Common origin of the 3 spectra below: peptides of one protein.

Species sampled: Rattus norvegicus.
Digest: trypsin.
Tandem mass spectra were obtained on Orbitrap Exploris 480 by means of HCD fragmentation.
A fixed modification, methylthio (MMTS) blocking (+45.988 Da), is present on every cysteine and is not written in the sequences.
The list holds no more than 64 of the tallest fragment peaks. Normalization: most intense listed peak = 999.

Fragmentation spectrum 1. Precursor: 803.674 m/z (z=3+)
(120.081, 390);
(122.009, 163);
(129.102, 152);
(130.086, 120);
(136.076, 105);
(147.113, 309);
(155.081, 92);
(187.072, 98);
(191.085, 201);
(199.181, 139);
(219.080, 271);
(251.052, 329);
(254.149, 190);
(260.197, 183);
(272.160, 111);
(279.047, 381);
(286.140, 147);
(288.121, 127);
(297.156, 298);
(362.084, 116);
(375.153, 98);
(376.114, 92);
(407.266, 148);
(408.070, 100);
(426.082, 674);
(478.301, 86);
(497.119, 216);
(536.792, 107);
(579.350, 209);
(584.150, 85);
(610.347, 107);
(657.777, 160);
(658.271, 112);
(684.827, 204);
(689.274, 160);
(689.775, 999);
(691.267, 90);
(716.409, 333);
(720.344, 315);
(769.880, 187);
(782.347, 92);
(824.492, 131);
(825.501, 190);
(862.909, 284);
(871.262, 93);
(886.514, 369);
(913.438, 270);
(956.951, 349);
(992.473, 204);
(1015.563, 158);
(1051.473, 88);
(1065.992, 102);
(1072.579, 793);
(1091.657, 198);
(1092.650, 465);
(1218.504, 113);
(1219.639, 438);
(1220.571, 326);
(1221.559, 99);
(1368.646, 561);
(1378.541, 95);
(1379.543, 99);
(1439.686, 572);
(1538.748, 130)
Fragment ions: y(10) = 1072.579 | b(3) = 426.082 | y(13) = 1439.686 | y(12) = 1368.646 | y(11) = 1219.639 | Imm-F = 120.081 | b(2) = 279.047 | y(8) = 886.514 | y(18)(2+) = 956.951 | y(6) = 716.409 | a(2) = 251.052 | y(13)(2+) = 720.344 | y(1) = 147.113 | y(16)(2+) = 862.909 | internal M[Oxidation]A = 219.080 | y(17)(2+) = 913.438 | b(4) = 497.119 | y(5) = 579.350 | y(12)(2+) = 684.827 | y(19)(2+) = 992.473 | internal M[Oxidation]A-CO = 191.085 | y(14)(2+) = 769.880 | y(2) = 260.197 | a(1) = 122.009 | y(9) = 1015.563 | y(1)-H2O = 129.102 | y(3) = 407.266 | internal GEV = 286.140 | y(14) = 1538.748 | internal TGE = 288.121 | y(1)-NH3 = 130.086 | b(3)-CH4SO = 362.084 | y(10)(2+) = 536.792 | y(20)(2+) = 1065.992 | b(3)-H2O = 408.070 | internal STGE = 375.153 | internal GE = 187.072 | b(8) = 871.262 | y(4) = 478.301 | b(5) = 584.150
Possible peptides:
1) CEM[Oxidation]ASTGEVACFGEGIHTAFLK, 0.99

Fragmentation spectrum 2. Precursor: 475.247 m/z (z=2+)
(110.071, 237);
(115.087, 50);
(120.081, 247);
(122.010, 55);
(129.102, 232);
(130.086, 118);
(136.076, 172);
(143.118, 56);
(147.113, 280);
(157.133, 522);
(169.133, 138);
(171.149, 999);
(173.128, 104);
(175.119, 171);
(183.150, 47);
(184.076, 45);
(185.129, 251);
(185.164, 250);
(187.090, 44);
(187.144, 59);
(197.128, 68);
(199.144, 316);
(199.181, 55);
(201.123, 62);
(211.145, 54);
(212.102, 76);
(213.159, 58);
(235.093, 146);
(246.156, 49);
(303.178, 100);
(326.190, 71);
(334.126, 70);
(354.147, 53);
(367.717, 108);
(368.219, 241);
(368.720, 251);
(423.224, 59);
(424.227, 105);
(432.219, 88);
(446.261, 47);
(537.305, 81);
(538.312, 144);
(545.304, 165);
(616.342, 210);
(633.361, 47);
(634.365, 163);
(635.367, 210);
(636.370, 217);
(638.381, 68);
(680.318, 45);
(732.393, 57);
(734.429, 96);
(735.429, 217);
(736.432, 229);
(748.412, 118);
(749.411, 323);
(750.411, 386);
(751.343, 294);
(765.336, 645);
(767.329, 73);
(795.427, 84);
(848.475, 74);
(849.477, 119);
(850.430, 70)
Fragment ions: a(2) = 171.149 | b(2) = 199.144 | y(7) = 751.343 | y(1) = 147.113 | y(1)-H2O = 129.102 | y(1)-NH3 = 130.086 | y(8) = 850.430 | y(6) = 680.318
Possible peptides:
1) VVAVDCGIK, 0.99

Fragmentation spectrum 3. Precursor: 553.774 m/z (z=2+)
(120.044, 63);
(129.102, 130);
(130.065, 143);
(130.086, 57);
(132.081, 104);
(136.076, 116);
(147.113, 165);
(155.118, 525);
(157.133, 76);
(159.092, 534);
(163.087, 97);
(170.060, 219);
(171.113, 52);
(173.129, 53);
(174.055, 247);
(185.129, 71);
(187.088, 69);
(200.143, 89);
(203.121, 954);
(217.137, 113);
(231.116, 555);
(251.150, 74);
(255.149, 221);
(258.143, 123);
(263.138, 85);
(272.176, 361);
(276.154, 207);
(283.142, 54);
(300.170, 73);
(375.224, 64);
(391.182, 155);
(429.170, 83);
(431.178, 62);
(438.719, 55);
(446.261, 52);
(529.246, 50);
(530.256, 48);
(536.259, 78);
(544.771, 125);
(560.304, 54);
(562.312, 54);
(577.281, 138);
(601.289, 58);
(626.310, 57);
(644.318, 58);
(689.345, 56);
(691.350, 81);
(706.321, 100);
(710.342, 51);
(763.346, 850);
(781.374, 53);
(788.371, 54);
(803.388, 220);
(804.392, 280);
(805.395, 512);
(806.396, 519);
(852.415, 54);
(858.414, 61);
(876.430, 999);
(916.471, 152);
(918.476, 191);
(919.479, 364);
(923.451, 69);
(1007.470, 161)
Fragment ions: y(8) = 876.430 | a(2) = 203.121 | y(7) = 763.346 | b(2) = 231.116 | y(2) = 276.154 | y(1) = 147.113 | y(9) = 1007.470 | y(3) = 391.182 | y(5) = 577.281 | y(1)-H2O = 129.102 | prec-H2O(2+) = 544.771 | y(2)-H2O = 258.143 | y(6) = 706.321 | internal ESVD = 431.178 | y(8)-H2O = 858.414 | y(1)-NH3 = 130.086 | y(8)(2+) = 438.719 | internal IG = 171.113
Possible peptides:
1) VMIGESVDEK, 0.99

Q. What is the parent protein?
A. Carbamoyl-phosphate synthase [ammonia], mitochondrial (Cps1, P07756).

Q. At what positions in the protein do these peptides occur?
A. VVAVDCGIK (220-228), VMIGESVDEK (1282-1291), CEMASTGEVACFGEGIHTAFLK (1327-1348).

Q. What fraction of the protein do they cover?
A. Of 1500 residues, they cover 41 (3%).